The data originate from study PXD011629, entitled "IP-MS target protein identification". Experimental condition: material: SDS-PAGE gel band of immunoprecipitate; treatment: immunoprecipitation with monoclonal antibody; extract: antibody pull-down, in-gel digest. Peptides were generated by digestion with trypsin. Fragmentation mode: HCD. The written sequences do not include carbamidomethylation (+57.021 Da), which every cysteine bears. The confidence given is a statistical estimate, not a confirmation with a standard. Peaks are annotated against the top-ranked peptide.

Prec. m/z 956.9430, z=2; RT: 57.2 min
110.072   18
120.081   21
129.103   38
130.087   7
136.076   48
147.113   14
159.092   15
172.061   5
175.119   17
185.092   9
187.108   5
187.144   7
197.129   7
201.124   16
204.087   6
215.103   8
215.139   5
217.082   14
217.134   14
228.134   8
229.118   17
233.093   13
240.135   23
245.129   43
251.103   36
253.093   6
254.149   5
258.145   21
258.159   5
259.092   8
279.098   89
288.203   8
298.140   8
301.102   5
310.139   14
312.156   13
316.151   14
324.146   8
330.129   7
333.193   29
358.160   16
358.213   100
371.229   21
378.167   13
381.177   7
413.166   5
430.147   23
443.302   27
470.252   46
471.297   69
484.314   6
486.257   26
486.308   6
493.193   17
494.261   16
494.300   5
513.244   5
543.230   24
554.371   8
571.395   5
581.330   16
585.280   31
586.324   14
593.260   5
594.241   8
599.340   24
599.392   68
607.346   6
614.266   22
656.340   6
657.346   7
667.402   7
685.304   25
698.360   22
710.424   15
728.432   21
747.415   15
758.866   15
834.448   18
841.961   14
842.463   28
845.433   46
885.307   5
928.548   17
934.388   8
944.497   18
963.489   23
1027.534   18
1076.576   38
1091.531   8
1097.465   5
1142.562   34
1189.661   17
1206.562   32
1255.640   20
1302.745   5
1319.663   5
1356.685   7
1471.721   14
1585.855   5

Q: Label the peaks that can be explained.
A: y1+ +K (147.113), y2+ +W (333.193), y3+ +H (470.252), y4+ +D (585.280), y5+ +L (698.360), y6+ +F (845.433), y7+ +V (944.497), y8+ +M[Oxidation] (1091.531), y9+ +D (1206.562), b2+ +YD (279.098), b3+ +V (378.167), b4+ +D (493.193), b5+ +T (594.241), y1-H2O+ (129.103), y1-NH3+ (130.087), y8-CH4SO+ (1027.534), y9-CH4SO+ (1142.562), y10-CH4SO+ (1255.640), y12-CH4SO+ (1471.721), a2+ (251.103), internal-VDT-H2O (298.140), internal-VDT (316.151), internal-DVD (330.129), internal-FLDH (513.244), imm(H) (110.072), imm(F) (120.081), imm(Y) (136.076), imm(W) (159.092)

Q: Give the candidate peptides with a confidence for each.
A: YDVDTLDM[Oxidation]VFLDHWK
How sure: very high
Other candidates: none close
Looks chimeric with: ETPPDALILESPFTNIR, charge 2, m/z 957.00; its peaks: y1+ (175.119), y2+ (288.203), y6+ (747.415), y7+ (834.448), y8+ (963.489), y9+ (1076.576), y10+ (1189.661), y11+ (1302.745), y14+ (1585.855)